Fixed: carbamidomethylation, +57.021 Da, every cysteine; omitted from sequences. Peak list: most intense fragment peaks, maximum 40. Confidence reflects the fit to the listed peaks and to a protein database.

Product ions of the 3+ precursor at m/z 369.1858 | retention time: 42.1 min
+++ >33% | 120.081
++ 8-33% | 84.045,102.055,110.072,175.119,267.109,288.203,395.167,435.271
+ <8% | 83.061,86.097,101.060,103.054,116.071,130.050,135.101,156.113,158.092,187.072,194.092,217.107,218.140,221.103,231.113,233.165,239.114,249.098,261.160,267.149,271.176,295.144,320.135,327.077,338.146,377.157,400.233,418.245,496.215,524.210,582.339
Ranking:
- HEAGEFFIR (very high)
PTMs: none | Monoisotopic mass: 1104.5352 Da | Precursor error: +0.3 ppm | Explained intensity: 91% | Bonds covered: 7 of 8 | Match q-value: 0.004 | Measured neutral mass: 1104.536 Da | Specificity: one end was not made by the enzyme | Stretches of unproven order: H1-E2
What each peak is: 84.05 (E-H2O immonium), 86.10 (L/I immonium), 102.06 (E immonium), 110.07 (H immonium), 120.08 (F immonium), 158.09 (y1-NH3), 175.12 (y1), 187.07 (int(GE)), 218.14 (y3²⁺), 233.17 (int(FI-CO)), 239.11 (a2), 249.10 (b2-H2O), 261.16 (int(FI)), 267.11 (b2), 267.15 (int(FF-CO)), 271.18 (y2-NH3), 288.20 (y2), 295.14 (int(FF)), 320.14 (b3-H2O), 338.15 (b3), 377.16 (b4-H2O), 395.17 (b4), 418.25 (y3-NH3), 435.27 (y3), 496.22 (a5), 524.21 (b5), 582.34 (y4)

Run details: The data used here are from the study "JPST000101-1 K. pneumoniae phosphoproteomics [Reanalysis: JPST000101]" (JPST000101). The biological material was derived from Klebsiella pneumoniae. Phosphoproteomics of bacteria using a phosphopeptide enrichment protocol designed to identify over 1000 phosphopeptides from a single bacterial sample, used to define serine/threonine phosphorylation motifs. Experimental condition: extract: phosphopeptide enrichment. Digested with trypsin. Spectra from TripleTOF 5600.